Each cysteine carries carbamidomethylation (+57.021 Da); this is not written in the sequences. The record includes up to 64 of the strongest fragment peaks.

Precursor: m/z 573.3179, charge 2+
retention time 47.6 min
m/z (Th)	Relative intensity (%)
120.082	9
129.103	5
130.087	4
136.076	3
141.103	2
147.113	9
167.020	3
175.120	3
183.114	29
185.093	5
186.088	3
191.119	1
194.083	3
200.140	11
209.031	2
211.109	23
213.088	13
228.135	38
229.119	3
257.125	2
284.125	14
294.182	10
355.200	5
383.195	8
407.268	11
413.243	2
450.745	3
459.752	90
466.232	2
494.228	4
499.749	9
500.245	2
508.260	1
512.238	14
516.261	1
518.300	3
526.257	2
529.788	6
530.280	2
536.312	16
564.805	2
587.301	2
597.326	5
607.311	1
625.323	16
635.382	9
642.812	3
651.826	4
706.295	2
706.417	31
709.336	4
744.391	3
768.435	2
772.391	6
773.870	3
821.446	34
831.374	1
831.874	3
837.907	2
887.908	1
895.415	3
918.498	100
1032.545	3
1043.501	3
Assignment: LNPDAVELFK
Confidence: confident, 99%
Modifications: none
Error: +7.3 ppm
Bond coverage: 9 of 9
Order taken from the database: none
Identified fragments: 120.082: imm. F, 129.103: y1-H2O, 130.087: y1-NH3, 147.113: y1, 185.093: PD-CO internal, 200.140: a2, 211.109: b2-NH3, 213.088: PD internal, 228.135: b2, 229.119: VE internal, 284.125: PDA internal, 294.182: y2, 383.195: PDAV internal, 407.268: y3, 413.243: AVEL internal, 450.745: y8-H2O^2+, 459.752: y8^2+, 494.228: b5-NH3, 508.260: y9-NH3^2+, 512.238: PDAVE internal, 518.300: y4-H2O, 536.312: y4, 564.805: parent-NH3^2+, 625.323: PDAVEL internal, 635.382: y5, 706.417: y6, 821.446: y7, 918.498: y8, 1032.545: y9

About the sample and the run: Source species: Homo sapiens. MS2 fragmentation method: HCD.